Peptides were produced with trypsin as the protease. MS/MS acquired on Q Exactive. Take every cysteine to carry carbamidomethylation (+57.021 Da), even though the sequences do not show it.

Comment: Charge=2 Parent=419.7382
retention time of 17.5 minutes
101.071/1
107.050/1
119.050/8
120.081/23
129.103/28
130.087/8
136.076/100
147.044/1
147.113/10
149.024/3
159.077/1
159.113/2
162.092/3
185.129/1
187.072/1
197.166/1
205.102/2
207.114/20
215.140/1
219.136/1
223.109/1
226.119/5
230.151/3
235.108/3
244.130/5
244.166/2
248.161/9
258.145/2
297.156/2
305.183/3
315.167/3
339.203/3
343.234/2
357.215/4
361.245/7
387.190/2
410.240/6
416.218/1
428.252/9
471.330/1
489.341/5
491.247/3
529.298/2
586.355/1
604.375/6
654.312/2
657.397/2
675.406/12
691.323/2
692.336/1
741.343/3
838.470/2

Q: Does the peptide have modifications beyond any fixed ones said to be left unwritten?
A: No reportable modification.

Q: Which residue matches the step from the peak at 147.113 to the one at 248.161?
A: Spacing 101.048 -> threonine (T), residue mass 101.048.

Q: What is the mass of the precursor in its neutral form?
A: Neutral mass: 837.462 Da; formula: (m/z − 1.00728) × 2.

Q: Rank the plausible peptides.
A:
* YADKLTK	confident

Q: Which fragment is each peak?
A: y1 = 147.11; y2 = 248.16; y3 = 361.25; y4 = 489.34; y5 = 604.38; y6 = 675.41; b2 = 235.11; y1-18 = 129.10; y1-17 = 130.09; y2-18 = 230.15; y3-18 = 343.23; y4-18 = 471.33; y5-18 = 586.36; y6-18 = 657.40; a2 = 207.11; prec = 838.47; int AD-28 = 159.08; int AD = 187.07; int LT = 215.14; int DK = 244.13; int ADK = 315.17; int DKL = 357.22; int ADKL = 428.25; Imm-Y = 136.08
Another precursor seems to contribute: VSYGEGTK/2 at m/z 420.71, with y3 = 305.18; y5 = 491.25; y6 = 654.31; y7 = 741.34